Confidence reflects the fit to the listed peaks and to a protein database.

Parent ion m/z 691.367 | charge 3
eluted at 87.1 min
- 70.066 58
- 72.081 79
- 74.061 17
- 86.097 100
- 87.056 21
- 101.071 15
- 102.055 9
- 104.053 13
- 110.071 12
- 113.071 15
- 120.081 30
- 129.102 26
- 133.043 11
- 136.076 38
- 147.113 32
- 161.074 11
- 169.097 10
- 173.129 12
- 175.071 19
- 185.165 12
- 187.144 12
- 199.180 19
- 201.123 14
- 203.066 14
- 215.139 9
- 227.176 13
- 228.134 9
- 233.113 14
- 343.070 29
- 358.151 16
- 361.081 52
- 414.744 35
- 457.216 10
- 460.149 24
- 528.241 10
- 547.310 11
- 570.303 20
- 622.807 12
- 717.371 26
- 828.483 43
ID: YGHVLFPSGTNAPALSLAEK
Probability: 90%
Other contenders: n/a
Modified residues: none | Chemical formula: C95H146N24O28 | Theoretical neutral mass: 2071.0738 Da | Bonds covered: 7 of 19 | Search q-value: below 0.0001 | Measured neutral mass: 2071.079 Da | Order not shown by the fragments: Y1-H3, P7-A12, P13-L15, S16-E19
Ions assigned:
| m/z | ion |
|---|---|
| 70.066 | immonium P |
| 72.081 | immonium V |
| 74.061 | y(1)++ |
| 86.097 | immonium L/I |
| 87.056 | immonium N |
| 102.055 | immonium E |
| 110.071 | immonium H |
| 120.081 | immonium F |
| 129.102 | y(1)-H2O+ |
| 136.076 | immonium Y |
| 147.113 | y(1)+ |
| 169.097 | int AP |
| 173.129 | int LS-CO |
| 201.123 | int LS |
| 358.151 | b(3)+ |
| 414.744 | y(8)++ |
| 457.216 | b(4)+ |
| 528.241 | int PSGTNA |
| 547.310 | y(5)+ |
| 570.303 | b(5)+ |
| 622.807 | b(12)++ |
| 717.371 | b(6)+ |
| 828.483 | y(8)+ |

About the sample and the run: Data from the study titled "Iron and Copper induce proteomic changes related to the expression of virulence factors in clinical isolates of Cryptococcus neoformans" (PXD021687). The sample was obtained from Cryptococcus neoformans VNI. Sample conditions: strain: clinical isolate 2807 (VNI); material: cytoplasmic protein extract of yeast cells; medium: minimal medium. Protease used: trypsin. Spectrometer: Q Exactive HF.